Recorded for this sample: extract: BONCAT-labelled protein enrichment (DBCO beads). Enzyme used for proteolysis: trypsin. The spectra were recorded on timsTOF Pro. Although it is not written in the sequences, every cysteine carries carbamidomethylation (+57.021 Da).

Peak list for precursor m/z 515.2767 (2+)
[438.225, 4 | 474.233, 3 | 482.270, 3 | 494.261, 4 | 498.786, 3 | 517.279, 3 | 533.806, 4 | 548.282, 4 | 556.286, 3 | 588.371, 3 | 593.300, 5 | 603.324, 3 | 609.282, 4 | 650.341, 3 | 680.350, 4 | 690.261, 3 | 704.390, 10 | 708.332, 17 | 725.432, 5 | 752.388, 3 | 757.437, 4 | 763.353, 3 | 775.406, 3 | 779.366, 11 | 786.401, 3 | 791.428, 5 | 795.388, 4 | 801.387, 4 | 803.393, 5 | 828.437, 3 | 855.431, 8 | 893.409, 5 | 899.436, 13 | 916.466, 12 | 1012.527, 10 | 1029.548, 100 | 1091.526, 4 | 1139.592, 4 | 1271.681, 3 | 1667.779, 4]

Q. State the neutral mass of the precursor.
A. Using (m/z − 1.00728) × 2, the mass is 1028.539 Da.

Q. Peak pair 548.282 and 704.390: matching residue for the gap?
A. The two peaks differ by 156.108; this matches arginine (R), residue mass 156.101.

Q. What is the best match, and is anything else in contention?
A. {"IPDRFPER": "confident"}

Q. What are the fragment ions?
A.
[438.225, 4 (?) | 474.233, 3 (?) | 482.270, 3 (b4) | 494.261, 4 (?) | 498.786, 3 (?) | 517.279, 3 (?) | 533.806, 4 (?) | 548.282, 4 (y4) | 556.286, 3 (?) | 588.371, 3 (?) | 593.300, 5 (?) | 603.324, 3 (?) | 609.282, 4 (?) | 650.341, 3 (?) | 680.350, 4 (?) | 690.261, 3 (?) | 704.390, 10 (y5) | 708.332, 17 (?) | 725.432, 5 (?) | 752.388, 3 (?) | 757.437, 4 (?) | 763.353, 3 (?) | 775.406, 3 (?) | 779.366, 11 (?) | 786.401, 3 (?) | 791.428, 5 (?) | 795.388, 4 (?) | 801.387, 4 (y6-H2O) | 803.393, 5 (?) | 828.437, 3 (?) | 855.431, 8 (b7) | 893.409, 5 (?) | 899.436, 13 (y7-NH3) | 916.466, 12 (y7) | 1012.527, 10 (?) | 1029.548, 100 (prec) | 1091.526, 4 (?) | 1139.592, 4 (?) | 1271.681, 3 (?) | 1667.779, 4 (?)]